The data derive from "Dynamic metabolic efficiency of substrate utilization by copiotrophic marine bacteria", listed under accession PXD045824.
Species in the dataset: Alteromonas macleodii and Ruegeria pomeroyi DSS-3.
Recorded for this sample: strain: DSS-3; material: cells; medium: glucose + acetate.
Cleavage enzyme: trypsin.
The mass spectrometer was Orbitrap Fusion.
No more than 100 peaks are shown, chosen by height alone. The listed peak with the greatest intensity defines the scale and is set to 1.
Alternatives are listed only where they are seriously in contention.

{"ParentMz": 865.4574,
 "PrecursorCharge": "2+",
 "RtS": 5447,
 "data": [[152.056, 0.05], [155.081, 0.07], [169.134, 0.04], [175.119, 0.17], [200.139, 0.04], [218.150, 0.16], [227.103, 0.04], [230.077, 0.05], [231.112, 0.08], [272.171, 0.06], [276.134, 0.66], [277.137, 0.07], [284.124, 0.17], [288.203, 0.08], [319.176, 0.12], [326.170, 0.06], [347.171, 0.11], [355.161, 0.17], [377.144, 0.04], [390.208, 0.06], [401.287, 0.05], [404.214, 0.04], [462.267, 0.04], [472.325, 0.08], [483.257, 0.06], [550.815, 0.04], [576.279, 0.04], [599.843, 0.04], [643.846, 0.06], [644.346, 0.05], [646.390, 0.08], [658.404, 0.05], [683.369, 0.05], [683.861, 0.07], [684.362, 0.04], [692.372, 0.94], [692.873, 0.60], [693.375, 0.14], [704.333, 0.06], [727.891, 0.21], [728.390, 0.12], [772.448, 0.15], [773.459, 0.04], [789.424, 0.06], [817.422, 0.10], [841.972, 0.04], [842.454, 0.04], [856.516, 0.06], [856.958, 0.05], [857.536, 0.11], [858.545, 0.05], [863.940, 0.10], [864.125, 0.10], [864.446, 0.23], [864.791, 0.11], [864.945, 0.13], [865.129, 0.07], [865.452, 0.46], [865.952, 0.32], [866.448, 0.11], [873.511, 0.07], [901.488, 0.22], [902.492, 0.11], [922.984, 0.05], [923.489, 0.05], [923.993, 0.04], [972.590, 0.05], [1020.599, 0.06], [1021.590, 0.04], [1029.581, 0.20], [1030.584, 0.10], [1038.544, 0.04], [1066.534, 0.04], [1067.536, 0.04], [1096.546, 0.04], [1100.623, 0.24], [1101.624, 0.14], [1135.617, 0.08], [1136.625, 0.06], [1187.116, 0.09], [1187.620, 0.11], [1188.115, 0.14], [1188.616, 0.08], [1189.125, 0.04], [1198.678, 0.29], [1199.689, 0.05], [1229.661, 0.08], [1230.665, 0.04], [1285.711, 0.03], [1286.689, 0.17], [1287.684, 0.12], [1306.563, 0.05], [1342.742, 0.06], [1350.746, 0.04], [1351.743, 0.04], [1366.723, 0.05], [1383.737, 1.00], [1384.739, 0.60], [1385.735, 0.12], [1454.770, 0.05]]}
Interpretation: AGFAPGEAKENWAILR [secure, 99%]
Mods: none
Elemental formula: C79H120N22O22
Precursor error: +3.2 ppm
Intensity explained: 68%
Cleavages seen: 13 of 15
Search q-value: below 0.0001
Organism: Ruegeria pomeroyi
Measured neutral mass: 1728.900 Da
Order taken from the database: A1-F3
Peaks accounted for: y(1) at 175.119, y(2) at 288.203, y(3) at 401.287, y(4) at 472.325, y(5) at 658.404, y(6) at 772.448, y(7) at 901.488, y(8) at 1029.581, y(9) at 1100.623, y(9)²⁺ at 550.815, y(10) at 1229.661, y(11) at 1286.689, y(11)²⁺ at 643.846, y(12) at 1383.737, y(12)²⁺ at 692.372, y(13) at 1454.770, y(13)²⁺ at 727.891, b(3) at 276.134, b(4) at 347.171, y(12)-H2O²⁺ at 683.369, y(12)-NH3²⁺ at 683.861, a(4) at 319.176, p²⁺ at 865.452, int. PG at 155.081, int. AK at 200.139, int. PGE at 284.124, int. APGE at 355.161, int. PGEAK at 483.257, b(3) M+1 at 277.137, y(11)²⁺ M+1 at 644.346, y(12)-NH3²⁺ M+1 at 684.362, y(12)²⁺ M+1 at 692.873, y(12)²⁺ M+2 at 693.375, y(13)²⁺ M+1 at 728.390, p²⁺ M+1 at 865.952, p²⁺ M+2 at 866.448, y(7) M+1 at 902.492, y(8) M+1 at 1030.584, y(9) M+1 at 1101.624, y(10) M+1 at 1230.665, y(11) M+1 at 1287.684, y(12) M+1 at 1384.739, y(12) M+2 at 1385.735